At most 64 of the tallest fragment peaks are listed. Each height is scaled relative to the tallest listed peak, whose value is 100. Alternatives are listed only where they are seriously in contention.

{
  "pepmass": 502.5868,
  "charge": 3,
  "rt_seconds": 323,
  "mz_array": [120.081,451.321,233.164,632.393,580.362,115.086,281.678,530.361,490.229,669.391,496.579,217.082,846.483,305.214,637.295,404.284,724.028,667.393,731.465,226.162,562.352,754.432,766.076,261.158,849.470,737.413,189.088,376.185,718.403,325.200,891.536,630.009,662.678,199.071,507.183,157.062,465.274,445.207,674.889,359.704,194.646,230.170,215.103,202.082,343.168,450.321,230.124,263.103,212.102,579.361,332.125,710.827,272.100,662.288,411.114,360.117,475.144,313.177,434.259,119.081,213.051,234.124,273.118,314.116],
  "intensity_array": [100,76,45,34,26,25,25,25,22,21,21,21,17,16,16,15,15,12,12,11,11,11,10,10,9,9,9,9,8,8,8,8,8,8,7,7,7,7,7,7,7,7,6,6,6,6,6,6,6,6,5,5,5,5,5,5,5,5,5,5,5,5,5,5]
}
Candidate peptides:
- FLDNFDSSEK[TMTpro] 0.99
Formula: C61[13C]7H101N13[15N]2O23; Calculated monoisotopic mass: 1504.7370 Da; Matched intensity: 53%; Bond coverage: 8 of 9; Source protein: Calcyphosin (CAPS, Q13938)
Annotated peaks: 120.08 -> Imm-F; 189.09 -> int. SE-CO; 199.07 -> int. SE-H2O; 217.08 -> int. SE; 226.16 -> y1++; 233.16 -> a2; 261.16 -> b2; 263.10 -> int. FD; 281.68 -> y2-H2O++; 305.21 -> tag ion; 376.19 -> b3; 451.32 -> y1; 490.23 -> b4; 496.58 -> precursor-H2O+++; 562.35 -> y2-H2O; 580.36 -> y2; 637.30 -> b5; 667.39 -> y3; 754.43 -> y4

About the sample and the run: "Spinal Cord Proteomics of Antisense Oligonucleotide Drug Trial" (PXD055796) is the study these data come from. The sample is from Homo sapiens. Recorded for this sample: run type: fraction series; material: spinal cord tissue; extract: high-pH reversed-phase peptide fraction; fraction: 56. Digestion protease: trypsin. Measured on Orbitrap Astral (HCD).